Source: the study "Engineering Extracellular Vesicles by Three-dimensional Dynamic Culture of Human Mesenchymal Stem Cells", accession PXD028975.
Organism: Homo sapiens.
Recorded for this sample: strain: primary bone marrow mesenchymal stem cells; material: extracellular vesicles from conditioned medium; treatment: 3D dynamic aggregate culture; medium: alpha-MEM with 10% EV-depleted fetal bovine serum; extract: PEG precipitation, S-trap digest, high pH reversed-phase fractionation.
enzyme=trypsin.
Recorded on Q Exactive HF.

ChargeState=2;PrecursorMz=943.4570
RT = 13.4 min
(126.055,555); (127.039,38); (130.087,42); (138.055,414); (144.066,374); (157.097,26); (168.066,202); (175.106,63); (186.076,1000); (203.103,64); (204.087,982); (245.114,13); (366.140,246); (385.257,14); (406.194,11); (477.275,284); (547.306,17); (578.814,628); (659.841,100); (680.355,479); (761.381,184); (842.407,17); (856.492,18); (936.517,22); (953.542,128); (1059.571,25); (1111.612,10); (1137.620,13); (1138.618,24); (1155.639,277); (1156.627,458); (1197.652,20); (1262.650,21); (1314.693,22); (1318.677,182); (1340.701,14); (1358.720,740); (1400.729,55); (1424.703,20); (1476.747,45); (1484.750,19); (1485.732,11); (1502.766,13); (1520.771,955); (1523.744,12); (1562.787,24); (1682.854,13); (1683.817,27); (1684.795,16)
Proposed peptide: unassigned
Observed mass: 1884.899 Da